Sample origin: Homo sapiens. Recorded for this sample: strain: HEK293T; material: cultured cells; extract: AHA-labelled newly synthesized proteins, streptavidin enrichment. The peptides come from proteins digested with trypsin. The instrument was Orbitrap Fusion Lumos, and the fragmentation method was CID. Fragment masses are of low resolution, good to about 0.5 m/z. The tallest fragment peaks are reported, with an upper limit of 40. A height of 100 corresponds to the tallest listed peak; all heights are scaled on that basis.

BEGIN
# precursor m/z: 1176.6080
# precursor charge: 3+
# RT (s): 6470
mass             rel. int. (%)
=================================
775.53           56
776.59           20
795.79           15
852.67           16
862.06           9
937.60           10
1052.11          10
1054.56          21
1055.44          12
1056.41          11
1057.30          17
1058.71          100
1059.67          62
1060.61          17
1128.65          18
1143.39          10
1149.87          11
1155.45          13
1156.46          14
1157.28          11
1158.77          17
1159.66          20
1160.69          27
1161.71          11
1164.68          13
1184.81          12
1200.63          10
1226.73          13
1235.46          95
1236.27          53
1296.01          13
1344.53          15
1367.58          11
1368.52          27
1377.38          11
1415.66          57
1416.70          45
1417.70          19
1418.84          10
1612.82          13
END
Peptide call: [+304.2071]-VEFDEEFSGAPVEGAGEEALTPSVPINK[+304.2071] via the M+1 peak - very low
Fragment assignments: 775.53 (y4); 776.59 (y4 isotope); 1058.71 (y7); 1059.67 (y7 isotope); 1159.66 (y8); 1184.81 (b20 2+); 1200.63 (b7); 1235.46 (b21 2+); 1344.53 (b9); 1415.66 (b10); 1416.70 (b10 isotope)